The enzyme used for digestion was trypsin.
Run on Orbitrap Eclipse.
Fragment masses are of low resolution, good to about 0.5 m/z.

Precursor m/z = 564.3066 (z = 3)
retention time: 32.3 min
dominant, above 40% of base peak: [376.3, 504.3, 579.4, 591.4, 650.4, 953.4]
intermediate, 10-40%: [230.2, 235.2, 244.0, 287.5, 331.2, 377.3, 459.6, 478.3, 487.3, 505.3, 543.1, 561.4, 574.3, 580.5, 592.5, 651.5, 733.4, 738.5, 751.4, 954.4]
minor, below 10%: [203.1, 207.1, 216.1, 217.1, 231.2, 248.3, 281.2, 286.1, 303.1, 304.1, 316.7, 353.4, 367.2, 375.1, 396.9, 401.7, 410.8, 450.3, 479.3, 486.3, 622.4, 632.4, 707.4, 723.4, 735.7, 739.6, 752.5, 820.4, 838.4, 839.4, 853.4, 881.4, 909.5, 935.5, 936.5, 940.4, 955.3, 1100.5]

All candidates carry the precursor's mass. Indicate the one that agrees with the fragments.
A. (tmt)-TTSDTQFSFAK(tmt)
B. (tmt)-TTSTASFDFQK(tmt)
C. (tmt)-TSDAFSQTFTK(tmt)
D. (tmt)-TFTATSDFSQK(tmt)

Final answer: D, (tmt)-TFTATSDFSQK(tmt). Count the b and y ions that match: 4 for A, 4 for B, 7 for C and 14 for D.

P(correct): 0.99
Matched peaks:
  376.3 y1
  504.3 y2
  591.4 y3
  738.5 y4
  853.4 y5
  940.4 y6
  331.2 b1
  478.3 b2
  579.4 b3
  650.4 b4
  751.4 b5
  838.4 b6
  953.4 b7
  1100.5 b8
  486.3 y2-H2O
  487.3 y2-NH3
  574.3 y3-NH3
  561.4 b3-H2O
  632.4 b4-H2O
  733.4 b5-H2O
  367.2 b5-H2O++
  820.4 b6-H2O
  410.8 b6-H2O++
  935.5 b7-H2O
  450.3 a2
  377.3 y1 13C
  479.3 b2 13C
  505.3 y2 13C
  580.5 b3 13C
  592.5 y3 13C
  651.5 b4 13C
  739.6 y4 13C
  752.5 b5 13C
  839.4 b6 13C
  936.5 b7-H2O 13C
  954.4 b7 13C